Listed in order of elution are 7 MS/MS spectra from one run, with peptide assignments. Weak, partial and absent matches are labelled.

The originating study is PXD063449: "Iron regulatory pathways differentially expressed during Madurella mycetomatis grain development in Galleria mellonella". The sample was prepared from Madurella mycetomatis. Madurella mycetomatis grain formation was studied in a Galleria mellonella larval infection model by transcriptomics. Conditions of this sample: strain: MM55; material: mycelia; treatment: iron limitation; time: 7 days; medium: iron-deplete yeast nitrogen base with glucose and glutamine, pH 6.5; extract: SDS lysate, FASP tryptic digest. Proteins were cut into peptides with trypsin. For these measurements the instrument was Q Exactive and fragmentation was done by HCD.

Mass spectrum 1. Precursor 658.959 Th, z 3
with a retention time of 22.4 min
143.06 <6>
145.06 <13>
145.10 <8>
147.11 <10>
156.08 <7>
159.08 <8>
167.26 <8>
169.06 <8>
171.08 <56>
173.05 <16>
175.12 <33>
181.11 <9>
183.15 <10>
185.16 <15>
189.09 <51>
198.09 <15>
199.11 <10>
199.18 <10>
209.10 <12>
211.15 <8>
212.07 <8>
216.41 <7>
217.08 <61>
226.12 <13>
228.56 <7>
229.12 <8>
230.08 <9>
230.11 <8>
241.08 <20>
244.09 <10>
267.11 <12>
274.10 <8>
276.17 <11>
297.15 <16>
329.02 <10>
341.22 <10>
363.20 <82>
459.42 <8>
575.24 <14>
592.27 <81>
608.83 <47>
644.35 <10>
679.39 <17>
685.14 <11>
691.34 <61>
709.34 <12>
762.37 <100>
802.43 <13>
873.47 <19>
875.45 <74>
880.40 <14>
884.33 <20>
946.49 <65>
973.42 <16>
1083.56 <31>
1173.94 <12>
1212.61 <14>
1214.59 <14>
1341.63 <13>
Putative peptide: TDGGSSEEEHALAVGGDSTR
ID confidence: 99%
Share of listed intensity explained: 60% | Backbone bonds with an ion: 13 of 19 | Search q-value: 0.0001 | Measured neutral mass: 1973.855 Da | Residues the ladder does not order: T1-D2, G4-E7, G15-D17
Fragment ions:
145.06,int(GS)
173.05,int(DG)
175.12,y1
181.11,int(HA-28)
189.09,a2
209.10,int(HA)
217.08,b2
230.08,int(DGG)
267.11,int(EH)
274.10,b3
276.17,y2
363.20,y3
575.24,y6-17
592.27,y6
691.34,y7
762.37,y8
875.45,y9
946.49,y10
1083.56,y11
1212.61,y12
1341.63,y13

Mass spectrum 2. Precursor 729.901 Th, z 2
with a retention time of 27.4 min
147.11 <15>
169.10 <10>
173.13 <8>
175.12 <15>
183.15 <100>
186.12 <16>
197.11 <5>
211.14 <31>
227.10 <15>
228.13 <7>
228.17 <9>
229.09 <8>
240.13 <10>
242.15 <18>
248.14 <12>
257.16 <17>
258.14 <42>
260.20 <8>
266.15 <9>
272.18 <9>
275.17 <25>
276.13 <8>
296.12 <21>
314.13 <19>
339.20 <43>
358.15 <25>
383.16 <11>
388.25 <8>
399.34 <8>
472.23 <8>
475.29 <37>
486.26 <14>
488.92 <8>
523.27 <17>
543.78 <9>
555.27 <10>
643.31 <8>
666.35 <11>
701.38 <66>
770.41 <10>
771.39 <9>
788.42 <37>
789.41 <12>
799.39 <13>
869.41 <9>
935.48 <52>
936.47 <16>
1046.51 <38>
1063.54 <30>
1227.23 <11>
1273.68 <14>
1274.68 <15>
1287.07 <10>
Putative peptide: GKPIQFSPESIQK
ID confidence: 99%
Share of listed intensity explained: 74% | Backbone bonds with an ion: 9 of 12 | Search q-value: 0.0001 | Measured neutral mass: 1457.787 Da | Residues the ladder does not order: G1-K2, P3-I4, P8-E9
Fragment ions:
147.11,y1
169.10,b2-17
183.15,int(PI-28)
186.12,b2
211.14,int(PI)
227.10,int(PE)
242.15,int(IQ)
248.14,int(QF-28)
257.16,y2-18
258.14,y2-17
266.15,b3-17
275.17,y2
276.13,int(QF)
296.12,int(SPE-18)
314.13,int(SPE)
339.20,int(PIQ)
388.25,y3
475.29,y4
523.27,y9-18^2+
555.27,int(PESIQ)
701.38,y6
770.41,y7-18
771.39,y7-17
788.42,y7
935.48,y8
1046.51,y9-17
1063.54,y9
1273.68,y11
1274.68,y11 13C

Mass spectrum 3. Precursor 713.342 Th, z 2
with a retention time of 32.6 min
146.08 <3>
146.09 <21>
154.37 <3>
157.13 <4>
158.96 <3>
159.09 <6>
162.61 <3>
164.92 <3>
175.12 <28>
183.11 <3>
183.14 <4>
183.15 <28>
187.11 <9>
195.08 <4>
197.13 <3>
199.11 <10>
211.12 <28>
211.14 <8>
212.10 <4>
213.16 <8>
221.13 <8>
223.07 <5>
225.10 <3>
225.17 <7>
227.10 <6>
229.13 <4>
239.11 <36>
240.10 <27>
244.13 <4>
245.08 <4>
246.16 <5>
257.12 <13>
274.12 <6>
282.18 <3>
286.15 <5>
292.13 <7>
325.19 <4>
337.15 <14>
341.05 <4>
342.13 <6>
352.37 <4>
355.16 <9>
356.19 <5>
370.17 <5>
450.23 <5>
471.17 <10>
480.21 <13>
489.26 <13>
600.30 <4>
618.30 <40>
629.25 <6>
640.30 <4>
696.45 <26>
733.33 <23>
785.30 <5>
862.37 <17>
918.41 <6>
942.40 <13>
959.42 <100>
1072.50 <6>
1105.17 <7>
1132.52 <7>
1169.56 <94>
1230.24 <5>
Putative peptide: QQPLPEDEWQR
ID confidence: 99%
Share of listed intensity explained: 68% | Backbone bonds with an ion: 8 of 10 | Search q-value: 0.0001 | Measured neutral mass: 1424.669 Da | Residues the ladder does not order: W9-Q10
Fragment ions:
159.09,immonium W
175.12,y1
183.15,int(PL-28)
199.11,int(PE-28)
211.14,int(PL)
227.10,int(PE)
229.13,a2
239.11,b2-18
240.10,b2-17
245.08,int(ED)
257.12,b2
286.15,y2-17
337.15,b3-17
342.13,int(PED)
450.23,b4-17
471.17,int(PEDE)
480.21,y7^2+
489.26,y3
618.30,y4
640.30,y10-18^2+
733.33,y5
862.37,y6
942.40,y7-17
959.42,y7
1072.50,y8
1169.56,y9

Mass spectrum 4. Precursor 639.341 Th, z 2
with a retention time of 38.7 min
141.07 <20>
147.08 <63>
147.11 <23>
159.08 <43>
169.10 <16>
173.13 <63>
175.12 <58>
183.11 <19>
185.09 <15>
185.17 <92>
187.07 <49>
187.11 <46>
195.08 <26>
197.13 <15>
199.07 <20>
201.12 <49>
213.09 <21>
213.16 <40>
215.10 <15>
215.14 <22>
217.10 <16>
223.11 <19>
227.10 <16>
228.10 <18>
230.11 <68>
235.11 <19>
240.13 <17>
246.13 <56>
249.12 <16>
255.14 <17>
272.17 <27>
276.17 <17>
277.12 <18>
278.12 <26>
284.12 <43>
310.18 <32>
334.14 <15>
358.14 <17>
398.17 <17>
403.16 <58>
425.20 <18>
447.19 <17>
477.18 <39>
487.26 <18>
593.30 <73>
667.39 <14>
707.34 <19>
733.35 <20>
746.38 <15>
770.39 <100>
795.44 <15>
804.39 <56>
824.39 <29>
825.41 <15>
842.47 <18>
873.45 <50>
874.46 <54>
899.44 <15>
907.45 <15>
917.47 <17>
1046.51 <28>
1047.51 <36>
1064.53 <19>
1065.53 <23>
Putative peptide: VLSASINPADYK
ID confidence: 99%
Share of listed intensity explained: 19% | Backbone bonds with an ion: 7 of 11 | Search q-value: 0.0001 | Measured neutral mass: 1276.667 Da | Residues the ladder does not order: V1-L2, S3-A4, S5-I6, P8-A9
Fragment ions:
147.11,y1
185.17,a2
213.16,b2
310.18,y2
425.20,y3
593.30,y5
707.34,y6
907.45,y8
1047.51,y10-18
1065.53,y10

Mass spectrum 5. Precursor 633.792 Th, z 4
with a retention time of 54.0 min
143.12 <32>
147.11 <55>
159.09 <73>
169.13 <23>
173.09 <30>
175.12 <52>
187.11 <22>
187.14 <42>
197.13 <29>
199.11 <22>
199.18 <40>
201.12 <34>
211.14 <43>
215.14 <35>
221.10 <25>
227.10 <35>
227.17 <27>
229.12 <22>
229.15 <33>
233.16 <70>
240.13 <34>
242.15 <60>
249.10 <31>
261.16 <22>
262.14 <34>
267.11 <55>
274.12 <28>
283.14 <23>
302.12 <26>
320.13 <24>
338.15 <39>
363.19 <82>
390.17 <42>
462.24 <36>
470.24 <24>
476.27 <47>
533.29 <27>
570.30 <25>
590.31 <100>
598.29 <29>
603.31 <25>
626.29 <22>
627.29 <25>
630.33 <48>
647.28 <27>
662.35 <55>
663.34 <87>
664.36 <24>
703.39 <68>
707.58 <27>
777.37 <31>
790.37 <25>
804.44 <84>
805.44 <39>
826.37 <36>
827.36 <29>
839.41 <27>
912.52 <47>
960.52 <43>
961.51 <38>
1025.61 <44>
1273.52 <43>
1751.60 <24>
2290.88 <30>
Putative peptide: FLAEHPEYVHESNAMDWLTDK
ID confidence: 90%
Share of listed intensity explained: 27% | Backbone bonds with an ion: 8 of 20 | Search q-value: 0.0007 | Measured neutral mass: 2531.139 Da | Residues the ladder does not order: F1-L2, A3-H5, P6-M15
Fragment ions:
147.11,y1
159.09,immonium W
173.09,y3-18^2+
233.16,a2
261.16,b2
262.14,y2
320.13,int(AEH-18)
338.15,int(AEH)
363.19,y3
390.17,int(PEY)
476.27,y4
570.30,a5
598.29,b5
626.29,int(PEYVH)
662.35,y5
777.37,y6

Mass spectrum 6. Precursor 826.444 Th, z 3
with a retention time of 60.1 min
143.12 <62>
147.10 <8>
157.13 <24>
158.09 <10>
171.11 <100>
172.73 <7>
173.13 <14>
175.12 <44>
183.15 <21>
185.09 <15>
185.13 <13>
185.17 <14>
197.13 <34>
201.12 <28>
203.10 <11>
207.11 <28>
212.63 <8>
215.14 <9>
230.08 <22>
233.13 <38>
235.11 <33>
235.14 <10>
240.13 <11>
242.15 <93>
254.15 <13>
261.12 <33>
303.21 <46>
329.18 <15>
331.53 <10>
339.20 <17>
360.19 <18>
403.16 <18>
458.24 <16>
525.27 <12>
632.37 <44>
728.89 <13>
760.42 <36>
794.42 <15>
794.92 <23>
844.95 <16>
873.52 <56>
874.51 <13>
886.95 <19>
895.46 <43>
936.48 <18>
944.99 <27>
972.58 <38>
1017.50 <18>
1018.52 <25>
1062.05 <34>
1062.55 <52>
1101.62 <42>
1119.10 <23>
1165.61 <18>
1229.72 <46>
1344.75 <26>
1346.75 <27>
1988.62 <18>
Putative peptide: GLAISFVTTDQDKEVLQSIEKR
ID confidence: 99%
Share of listed intensity explained: 71% | Backbone bonds with an ion: 17 of 21 | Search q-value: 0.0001 | Measured neutral mass: 2476.310 Da | Residues the ladder does not order: G1-L2, D10-Q11, S18-E20
Fragment ions:
143.12,a2
157.13,int(LA-28)
158.09,y1-17
171.11,b2
173.13,int(IS-28)
175.12,y1
185.09,int(TT-18)
185.13,int(LA)
201.12,int(IS)
203.10,int(TT)
207.11,int(SF-28)
235.11,int(SF)
242.15,b3
303.21,y2
329.18,int(LQS)
632.37,y5
760.42,y6
794.42,y13^2+
794.92,y13^2+ 13C
844.95,y14^2+
873.52,y7
886.95,y15-17^2+
895.46,y15^2+
936.48,y16-17^2+
944.99,y16^2+
972.58,y8
1018.52,y17^2+
1062.05,y18^2+
1062.55,y18^2+ 13C
1101.62,y9
1229.72,y10
1344.75,y11

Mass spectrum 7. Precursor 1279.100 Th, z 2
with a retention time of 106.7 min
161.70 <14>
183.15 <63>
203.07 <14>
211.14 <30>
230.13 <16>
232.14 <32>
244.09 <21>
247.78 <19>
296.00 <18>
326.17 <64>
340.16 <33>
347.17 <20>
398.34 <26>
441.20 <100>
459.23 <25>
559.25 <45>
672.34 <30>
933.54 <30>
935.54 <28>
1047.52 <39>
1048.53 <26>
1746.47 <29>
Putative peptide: QFSLVFDENPFADFVELPDDGR
ID confidence: 60%
Measured neutral mass: 2556.185 Da
Fragment ions:
232.14,y2
326.17,int(LPD)
347.17,y3
441.20,int(LPDD)
559.25,y5
672.34,y6
1047.52,y9